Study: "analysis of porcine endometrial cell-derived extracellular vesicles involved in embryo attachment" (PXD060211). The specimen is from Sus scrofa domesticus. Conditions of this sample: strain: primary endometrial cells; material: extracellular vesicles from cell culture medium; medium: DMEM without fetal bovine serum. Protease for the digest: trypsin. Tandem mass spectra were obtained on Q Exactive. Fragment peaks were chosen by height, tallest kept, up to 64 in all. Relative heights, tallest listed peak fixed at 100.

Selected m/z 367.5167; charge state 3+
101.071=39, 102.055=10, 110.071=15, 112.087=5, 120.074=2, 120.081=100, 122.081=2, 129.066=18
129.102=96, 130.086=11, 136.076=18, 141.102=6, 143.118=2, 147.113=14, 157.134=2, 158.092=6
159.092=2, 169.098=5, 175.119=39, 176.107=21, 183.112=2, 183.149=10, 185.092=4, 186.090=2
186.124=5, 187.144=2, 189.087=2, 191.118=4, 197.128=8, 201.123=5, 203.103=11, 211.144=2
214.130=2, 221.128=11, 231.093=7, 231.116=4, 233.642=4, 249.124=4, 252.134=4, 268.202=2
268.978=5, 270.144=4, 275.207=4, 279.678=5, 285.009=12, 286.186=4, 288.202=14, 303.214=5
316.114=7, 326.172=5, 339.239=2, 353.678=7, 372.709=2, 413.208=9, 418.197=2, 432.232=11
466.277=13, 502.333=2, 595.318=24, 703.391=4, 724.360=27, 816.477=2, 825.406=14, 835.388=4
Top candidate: GAFTEEYKR, near certain
Mods: none | Formula: C49H73N13O16 | Precursor error: -1.4 ppm | Cleavages seen: 7 of 8 | Order not fixed by the main ion series: G1-A2
Peak identities: 101.071 (a2), 102.055 (immonium E), 112.087 (immonium R-NH3), 120.081 (immonium F), 129.066 (b2), 136.076 (immonium Y), 158.092 (y1-NH3), 175.119 (y1), 221.128 (internal FT-CO), 233.642 (y3 2+), 249.124 (internal FT), 286.186 (y2-NH3), 303.214 (y2), 353.678 (y5-H2O 2+), 413.208 (y6 2+), 466.277 (y3), 595.318 (y4), 724.360 (y5), 825.406 (y6)